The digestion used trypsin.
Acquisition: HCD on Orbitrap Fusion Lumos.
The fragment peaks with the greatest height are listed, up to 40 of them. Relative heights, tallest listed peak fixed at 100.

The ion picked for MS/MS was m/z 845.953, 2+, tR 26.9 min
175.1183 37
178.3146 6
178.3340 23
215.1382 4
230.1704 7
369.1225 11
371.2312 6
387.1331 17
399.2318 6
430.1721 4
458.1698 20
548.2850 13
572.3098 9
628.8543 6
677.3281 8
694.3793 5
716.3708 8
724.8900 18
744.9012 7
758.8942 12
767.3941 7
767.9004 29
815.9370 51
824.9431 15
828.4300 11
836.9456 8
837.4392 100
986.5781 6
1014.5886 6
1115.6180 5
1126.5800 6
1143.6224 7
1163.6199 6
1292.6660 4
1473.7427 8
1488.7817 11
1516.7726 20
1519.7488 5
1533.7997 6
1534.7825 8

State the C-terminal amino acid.
Arginine, i.e. R.

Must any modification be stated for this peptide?
Yes; a TMT 6/10/11-plex tag on K5.

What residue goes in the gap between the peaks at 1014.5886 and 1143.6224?
The separation is 129.0338, consistent with glutamate (E) at residue mass 129.0426.

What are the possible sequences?
IEREK[TMT6plex]EELMER, near certain

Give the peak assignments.
175.12,y1
548.29,y4
677.33,y5
1163.62,y7
1292.67,y8
724.89,y9^2+
399.23,b3
1014.59,b6
1143.62,b7
572.31,b7^2+
628.85,b8^2+
694.38,b9^2+
1516.77,b10
758.89,b10^2+
716.37,y9-NH3^2+
1126.58,b7-NH3
215.14,a2
986.58,a6
1115.62,a7
1488.78,a10
836.95,precursor-H2O^2+
837.44,precursor-NH3^2+
230.17,cleaved tag

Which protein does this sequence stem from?
Moesin (MSN, P26038), residues 340 to 350 (other genes whose proteins hold it: 1).

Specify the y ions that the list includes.
y1, y4, y5, y7, y8 and y9.